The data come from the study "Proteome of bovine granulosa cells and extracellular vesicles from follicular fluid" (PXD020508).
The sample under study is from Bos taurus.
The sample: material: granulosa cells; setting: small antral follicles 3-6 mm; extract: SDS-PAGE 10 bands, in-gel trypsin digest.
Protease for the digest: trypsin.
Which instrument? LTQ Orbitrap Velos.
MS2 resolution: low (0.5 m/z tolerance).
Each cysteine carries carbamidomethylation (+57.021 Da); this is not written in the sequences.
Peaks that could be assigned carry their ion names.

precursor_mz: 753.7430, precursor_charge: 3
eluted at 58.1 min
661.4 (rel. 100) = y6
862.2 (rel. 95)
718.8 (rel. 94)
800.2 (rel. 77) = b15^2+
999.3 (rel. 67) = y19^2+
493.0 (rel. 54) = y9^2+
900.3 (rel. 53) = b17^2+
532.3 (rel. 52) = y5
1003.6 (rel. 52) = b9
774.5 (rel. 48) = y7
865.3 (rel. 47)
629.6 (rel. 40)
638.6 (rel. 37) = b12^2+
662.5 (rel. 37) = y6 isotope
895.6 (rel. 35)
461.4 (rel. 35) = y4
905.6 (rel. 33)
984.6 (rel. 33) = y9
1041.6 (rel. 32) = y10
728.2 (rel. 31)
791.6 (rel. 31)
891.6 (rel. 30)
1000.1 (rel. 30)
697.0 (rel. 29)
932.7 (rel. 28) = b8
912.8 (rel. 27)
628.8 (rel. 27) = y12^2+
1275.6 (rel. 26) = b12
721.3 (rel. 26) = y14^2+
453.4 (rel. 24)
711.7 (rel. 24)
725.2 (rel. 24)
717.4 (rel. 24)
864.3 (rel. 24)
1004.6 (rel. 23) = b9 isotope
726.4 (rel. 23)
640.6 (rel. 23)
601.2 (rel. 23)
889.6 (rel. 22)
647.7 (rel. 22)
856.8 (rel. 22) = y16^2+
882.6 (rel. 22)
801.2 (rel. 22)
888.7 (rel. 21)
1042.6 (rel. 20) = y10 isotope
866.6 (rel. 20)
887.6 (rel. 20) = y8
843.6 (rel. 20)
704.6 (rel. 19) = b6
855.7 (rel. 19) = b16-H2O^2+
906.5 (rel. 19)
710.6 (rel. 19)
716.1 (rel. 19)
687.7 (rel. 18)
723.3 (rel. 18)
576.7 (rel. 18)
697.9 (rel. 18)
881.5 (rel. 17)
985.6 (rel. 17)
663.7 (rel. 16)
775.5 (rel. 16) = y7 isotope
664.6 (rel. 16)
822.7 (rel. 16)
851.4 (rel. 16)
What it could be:
1. VYATLRDLASQGPLLEAAQSR	0.99
Chemical formula: C98H163N29O32
Precursor error: +2.3 ppm
Share of listed intensity explained: 46%
Cleavages seen: 13 of 20
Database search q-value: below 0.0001
Neutral mass: 2258.207 Da